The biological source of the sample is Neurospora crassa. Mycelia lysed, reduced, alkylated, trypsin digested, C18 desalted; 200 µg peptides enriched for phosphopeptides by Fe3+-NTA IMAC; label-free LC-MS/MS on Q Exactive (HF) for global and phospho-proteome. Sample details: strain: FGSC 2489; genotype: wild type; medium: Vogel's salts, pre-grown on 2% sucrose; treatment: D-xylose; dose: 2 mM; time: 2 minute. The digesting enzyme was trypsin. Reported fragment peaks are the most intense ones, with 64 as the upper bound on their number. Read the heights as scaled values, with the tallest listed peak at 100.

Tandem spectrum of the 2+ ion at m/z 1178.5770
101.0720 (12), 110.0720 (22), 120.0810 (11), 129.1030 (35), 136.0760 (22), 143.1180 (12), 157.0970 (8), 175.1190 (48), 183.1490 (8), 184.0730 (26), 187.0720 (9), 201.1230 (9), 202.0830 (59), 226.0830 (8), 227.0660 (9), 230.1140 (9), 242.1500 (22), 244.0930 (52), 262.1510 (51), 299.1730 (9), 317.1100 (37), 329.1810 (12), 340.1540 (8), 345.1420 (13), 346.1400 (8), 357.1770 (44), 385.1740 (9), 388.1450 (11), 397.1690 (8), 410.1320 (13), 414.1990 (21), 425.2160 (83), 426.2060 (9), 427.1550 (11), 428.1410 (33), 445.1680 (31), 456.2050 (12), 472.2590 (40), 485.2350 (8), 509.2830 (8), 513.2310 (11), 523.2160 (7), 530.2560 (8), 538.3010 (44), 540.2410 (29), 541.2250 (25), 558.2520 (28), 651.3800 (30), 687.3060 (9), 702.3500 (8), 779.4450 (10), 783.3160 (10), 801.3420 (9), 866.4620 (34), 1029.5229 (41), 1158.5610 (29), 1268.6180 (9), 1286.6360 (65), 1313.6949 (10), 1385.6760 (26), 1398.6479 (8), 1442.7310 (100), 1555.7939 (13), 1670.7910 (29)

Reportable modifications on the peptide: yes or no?
No modifications to list.

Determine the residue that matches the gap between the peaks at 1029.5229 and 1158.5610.
Gap 129.0381: glutamate (E), residue mass 129.0426.

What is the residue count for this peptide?
21 residues long.

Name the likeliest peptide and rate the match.
1. NSDAGLQDIGVQEYSQLLYSR (secure)

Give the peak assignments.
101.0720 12 imm. Q
110.0720 22 unassigned
120.0810 11 unassigned
129.1030 35 int(GV-CO)
136.0760 22 imm. Y
143.1180 12 unassigned
157.0970 8 int(GV)
175.1190 48 y1
183.1490 8 unassigned
184.0730 26 b2-H2O
187.0720 9 int(DA)
201.1230 9 unassigned
202.0830 59 b2
226.0830 8 unassigned
227.0660 9 unassigned
230.1140 9 unassigned
242.1500 22 int(LQ)
244.0930 52 int(QD)
262.1510 51 y2
299.1730 9 int(GLQ)
317.1100 37 b3
329.1810 12 int(SQL)
340.1540 8 unassigned
345.1420 13 unassigned
346.1400 8 unassigned
357.1770 44 int(LQD)
385.1740 9 unassigned
388.1450 11 b4
397.1690 8 unassigned
410.1320 13 unassigned
414.1990 21 int(GLQD)
425.2160 83 y3
426.2060 9 unassigned
427.1550 11 b5-H2O
428.1410 33 b5-NH3
445.1680 31 b5
456.2050 12 unassigned
472.2590 40 unassigned
485.2350 8 unassigned
509.2830 8 unassigned
513.2310 11 unassigned
523.2160 7 unassigned
530.2560 8 a6
538.3010 44 y4
540.2410 29 b6-H2O
541.2250 25 b6-NH3
558.2520 28 b6
651.3800 30 y5
687.3060 9 unassigned
702.3500 8 unassigned
779.4450 10 y6
783.3160 10 b8-H2O
801.3420 9 b8
866.4620 34 y7
1029.5229 41 y8
1158.5610 29 y9
1268.6180 9 y10-H2O
1286.6360 65 y10
1313.6949 10 unassigned
1385.6760 26 unassigned
1398.6479 8 unassigned
1442.7310 100 y12
1555.7939 13 y13
1670.7910 29 unassigned

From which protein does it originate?
V-type proton ATPase subunit H (vma-13, Q7SGA4), residues 173 to 193.

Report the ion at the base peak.
At m/z 1442.7310: y12, corresponding to the last 12 residues (GVQEYSQLLYSR), charge 1+.

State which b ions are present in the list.
b2, b3, b4, b5, b6 and b8.